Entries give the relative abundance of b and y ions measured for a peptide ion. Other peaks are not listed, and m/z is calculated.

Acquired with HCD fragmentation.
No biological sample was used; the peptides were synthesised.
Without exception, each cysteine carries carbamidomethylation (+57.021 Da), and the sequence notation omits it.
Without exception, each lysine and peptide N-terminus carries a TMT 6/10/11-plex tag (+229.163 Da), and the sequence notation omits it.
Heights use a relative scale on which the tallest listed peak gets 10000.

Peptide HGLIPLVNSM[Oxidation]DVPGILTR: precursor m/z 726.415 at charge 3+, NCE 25
"175.1190","900" (y1)
"325.7130","800" (b4++)
"328.7081","900" (y6++)
"374.2394","2300" (b5++)
"389.2507","1600" (y3)
"424.2506","1000" (b2)
"430.7814","2500" (b6++)
"480.3156","1300" (b7++)
"537.3347","2400" (b3)
"580.8531","900" (b9++)
"609.8110","1000" (y11++)
"650.4187","7798" (b4)
"656.4090","10000" (y6)
"711.8843","5400" (b11++)
"715.8872","1000" (y13++)
"755.4774","1100" (y7)
"761.4185","2900" (b12++)
"764.4136","1300" (y14++)
"860.5555","2400" (b6)
"870.5043","2100" (y8)
"877.4977","800" (y16++)
"959.6240","2500" (b7)
"1017.5397","1300" (y9)
"1073.6669","1100" (b8)
"1104.5718","1400" (y10)
"1218.6147","2500" (y11)

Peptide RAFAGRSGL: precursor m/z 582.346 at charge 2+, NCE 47
"132.1019","10000" (y1)
"189.1234","8193" (y2)
"276.1554","2289" (y3)
"338.2106","964" (b4++)
"366.7213","1807" (b5++)
"386.2713","6865" (b1)
"432.2565","1807" (y4)
"444.7719","3735" (b6++)
"488.2879","602" (b7++)
"489.2780","3132" (y5)
"516.7986","4578" (b8++)
"560.3151","3855" (y6)
"604.3768","1566" (b3)
"675.4139","1927" (b4)
"707.3835","3855" (y7)
"732.4354","7227" (b5)
"778.4206","9038" (y8)

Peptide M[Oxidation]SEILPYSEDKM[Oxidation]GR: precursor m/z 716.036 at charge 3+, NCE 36
"175.1190","3274" (y1)
"232.1404","3455" (y2)
"368.7205","9272" (y4++)
"377.2056","2181" (b1)
"379.1758","182" (y3)
"426.2340","2363" (y5++)
"464.2376","909" (b2)
"490.7552","728" (y6++)
"534.2713","545" (y7++)
"593.2802","6548" (b3)
"664.3293","6362" (y9++)
"706.3643","10000" (b4)
"720.8713","1273" (y10++)
"736.4337","909" (y4)
"777.4134","909" (y11++)
"819.4484","8911" (b5)
"841.9347","4182" (y12++)
"851.4606","364" (y5)
"885.4507","3999" (y13++)
"916.5011","1455" (b6)
"986.4940","2363" (b13++)
"1079.5645","545" (b7)
"1166.5964","2000" (b8)
"1230.5986","909" (y8)
"1295.6390","364" (b9)
"1327.6514","4363" (y9)
"1410.6660","1455" (b10)
"1440.7355","545" (y10)
"1769.8942","364" (y13)

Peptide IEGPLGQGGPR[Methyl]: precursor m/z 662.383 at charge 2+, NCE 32
"189.1346","2100" (y1)
"286.1874","700" (y2)
"343.2088","600" (y3)
"343.2543","9199" (b1)
"398.2272","200" (y8++)
"400.2303","1200" (y4)
"472.2969","10000" (b2)
"528.2889","500" (y5)
"529.3184","3701" (b3)
"585.3104","1700" (y6)
"626.3711","500" (b4)
"698.3944","300" (y7)
"739.4551","3301" (b5)
"795.4471","2400" (y8)
"796.4766","2700" (b6)
"852.4686","7998" (y9)
"924.5352","2100" (b7)
"981.5112","8501" (y10)
"1038.5781","3301" (b9)
"1135.6309","600" (b10)

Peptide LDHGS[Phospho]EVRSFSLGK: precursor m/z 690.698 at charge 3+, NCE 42
"298.1737","600" (b3++)
"326.6844","400" (b4++)
"343.2543","2500" (b1)
"376.2757","3999" (y1)
"433.2972","5098" (y2)
"458.2812","10000" (b2)
"512.3110","300" (y7++)
"546.3813","1899" (y3)
"561.8453","3201" (y8++)
"595.3401","1600" (b3)
"626.3666","300" (y9++)
"633.4133","2300" (y4)
"652.3616","1600" (b4)
"780.4817","1000" (y5)
"867.5137","1400" (y6)